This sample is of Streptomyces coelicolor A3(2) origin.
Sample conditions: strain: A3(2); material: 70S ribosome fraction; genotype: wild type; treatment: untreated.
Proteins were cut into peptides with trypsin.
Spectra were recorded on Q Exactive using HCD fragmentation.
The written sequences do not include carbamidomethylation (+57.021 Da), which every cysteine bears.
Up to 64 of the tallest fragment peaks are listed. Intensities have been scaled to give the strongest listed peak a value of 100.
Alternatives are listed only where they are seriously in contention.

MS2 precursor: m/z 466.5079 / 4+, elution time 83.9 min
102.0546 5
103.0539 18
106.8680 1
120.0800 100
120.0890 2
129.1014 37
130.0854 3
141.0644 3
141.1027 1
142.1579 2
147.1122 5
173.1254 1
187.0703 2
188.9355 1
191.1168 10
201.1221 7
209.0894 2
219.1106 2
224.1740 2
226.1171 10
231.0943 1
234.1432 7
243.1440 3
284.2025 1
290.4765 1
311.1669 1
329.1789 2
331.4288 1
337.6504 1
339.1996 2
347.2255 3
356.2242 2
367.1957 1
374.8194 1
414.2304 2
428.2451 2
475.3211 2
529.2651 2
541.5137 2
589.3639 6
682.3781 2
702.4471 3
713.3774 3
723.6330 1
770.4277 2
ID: FADGLKDIATELNKLSK [probable, 90%]
Modified residues: none; Theoretical neutral mass: 1862.0149 Da; Precursor mass error: -6.7 ppm; Share of listed intensity explained: 75%; Bonds covered: 7 of 16; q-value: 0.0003; Residues the ladder does not order: F1-A2, D3-E11
Fragment ions:
- 147.11: y1+
- 234.14: y2+
- 347.23: y3+
- 475.32: y4+
- 589.36: y5+
- 702.45: y6+
- 219.11: b2+
- 129.10: y1-H2O+
- 130.09: y1-NH3+
- 191.12: a2+
- 173.13: int. LS-CO
- 187.07: int. AD
- 201.12: int. LS
- 231.09: int. TE
- 243.14: int. NK
- 356.22: int. LNK
- 414.23: int. DGLK
- 428.25: int. KDIA
- 102.05: imm(E)
- 120.08: imm(F)